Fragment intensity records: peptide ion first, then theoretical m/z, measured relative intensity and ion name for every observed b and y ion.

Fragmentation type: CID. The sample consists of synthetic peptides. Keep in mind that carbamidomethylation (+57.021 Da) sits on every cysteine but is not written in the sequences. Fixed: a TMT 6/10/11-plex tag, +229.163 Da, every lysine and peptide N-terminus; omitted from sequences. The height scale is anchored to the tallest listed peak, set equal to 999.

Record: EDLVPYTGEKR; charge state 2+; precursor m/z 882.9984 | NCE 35
359.21 <80> "b1"
474.24 <569> "b2"
532.38 <280> "y2"
540.31 <150> "y7(2+)"
587.32 <460> "b3"
589.84 <40> "y8(2+)"
646.38 <360> "y9(2+)"
686.39 <839> "b4"
703.90 <90> "y10(2+)"
718.44 <50> "y4"
783.45 <20> "b5"
795.94 <120> "b10(2+)"
819.49 <50> "y5"
946.51 <40> "b6"
982.55 <20> "y6"
1047.56 <30> "b7"
1079.60 <999> "y7"
1178.67 <140> "y8"
1233.62 <130> "b9"
1291.76 <270> "y9"
1406.78 <50> "y10"
1590.88 <120> "b10"

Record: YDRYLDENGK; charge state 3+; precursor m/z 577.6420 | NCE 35
332.68 <70> "b3(2+)"
376.28 <50> "y1"
393.23 <20> "b1"
414.22 <20> "b4(2+)"
433.30 <120> "y2"
470.76 <70> "b5(2+)"
508.26 <160> "b2"
528.27 <999> "b6(2+)"
534.28 <30> "y7(2+)"
547.34 <240> "y3"
592.79 <160> "b7(2+)"
612.33 <230> "y8(2+)"
649.81 <50> "b8(2+)"
664.36 <20> "b3"
669.85 <50> "y9(2+)"
676.38 <470> "y4"
678.33 <50> "b9(2+)"
791.41 <60> "y5"
904.49 <10> "y6"
1055.54 <20> "b6"
1067.56 <20> "y7"

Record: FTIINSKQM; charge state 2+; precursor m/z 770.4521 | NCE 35
377.24 <279> "b1"
418.73 <11> "y5(2+)"
475.27 <21> "y6(2+)"
478.29 <311> "b2"
531.81 <11> "y7(2+)"
582.34 <32> "y8(2+)"
591.37 <451> "b3"
631.90 <494> "b7(2+)"
635.37 <118> "y3"
695.93 <999> "b8(2+)"
704.45 <806> "b4"
722.41 <226> "y4"
818.50 <172> "b5"
836.45 <505> "y5"
905.53 <75> "b6"
949.53 <548> "y6"
1062.62 <290> "y7"
1163.67 <526> "y8"

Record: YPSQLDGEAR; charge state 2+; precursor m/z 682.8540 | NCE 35
246.16 <380> "y2"
393.23 <490> "b1"
432.22 <859> "y4"
486.74 <20> "y9(2+)"
547.25 <20> "y5"
577.32 <30> "b3"
660.33 <30> "y6"
705.38 <70> "b4"
788.39 <10> "y7"
818.46 <80> "b5"
875.42 <30> "y8"
933.49 <949> "b6"
972.47 <999> "y9"
990.51 <30> "b7"
1119.55 <410> "b8"
1190.59 <80> "b9"

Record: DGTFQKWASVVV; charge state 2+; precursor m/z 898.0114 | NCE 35
345.20 <70> "b1"
503.27 <10> "b3"
568.33 <50> "b6(2+)"
650.33 <10> "b4"
661.37 <190> "b7(2+)"
697.41 <310> "y10(2+)"
725.92 <30> "y11(2+)"
740.40 <679> "b9(2+)"
778.39 <40> "b5"
789.94 <889> "b10(2+)"
839.47 <999> "b11(2+)"
1017.63 <30> "y7"
1135.65 <30> "b6"
1145.69 <20> "y8"
1292.76 <10> "y9"
1393.80 <10> "y10"
1450.83 <50> "y11"

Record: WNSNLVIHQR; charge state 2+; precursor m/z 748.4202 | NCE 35
303.18 <110> "y2"
326.70 <20> "y5(2+)"
416.25 <290> "b1"
440.24 <300> "y3"
530.29 <210> "b2"
540.80 <50> "y9(2+)"
553.32 <380> "y4"
597.34 <170> "b8(2+)"
617.32 <140> "b3"
652.39 <440> "y5"
661.36 <290> "b9(2+)"
731.37 <609> "b4"
765.47 <170> "y6"
844.45 <519> "b5"
879.52 <120> "y7"
943.52 <999> "b6"
966.55 <340> "y8"
1056.60 <909> "b7"
1080.59 <709> "y9"
1193.66 <190> "b8"
1321.72 <300> "b9"

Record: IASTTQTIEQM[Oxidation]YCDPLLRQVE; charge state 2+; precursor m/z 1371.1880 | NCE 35
414.29 <43> "b2"
501.32 <22> "b3"
602.37 <22> "b4"
703.42 <43> "b5"
720.34 <22> "y11(2+)"
757.46 <22> "y6"
831.48 <65> "b6"
854.51 <999> "y7"
932.53 <65> "b7"
955.95 <43> "y15(2+)"
969.54 <43> "y8"
1045.61 <109> "b8"
1070.51 <43> "y17(2+)"
1121.03 <65> "y18(2+)"
1129.57 <65> "y9"
1164.55 <43> "y19(2+)"
1174.65 <109> "b9"
1184.10 <65> "b18(2+)"
1200.06 <22> "y20(2+)"
1248.13 <87> "b19(2+)"
1292.63 <109> "y10"
1297.66 <130> "b20(2+)"
1302.71 <130> "b10"
1439.67 <22> "y11"
1449.75 <43> "b11"
1567.72 <22> "y12"
1612.81 <22> "b12"
1696.77 <43> "y13"
1887.87 <239> "b14"
1910.90 <22> "y15"

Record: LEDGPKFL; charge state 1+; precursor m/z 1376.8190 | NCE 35
472.30 <20> "b2"
587.32 <260> "b3"
636.43 <10> "y3"
644.35 <20> "b4"
733.48 <70> "y4"
790.50 <999> "y5"
905.53 <100> "y6"
1034.57 <100> "y7"
1098.66 <180> "b6"
1245.72 <280> "b7"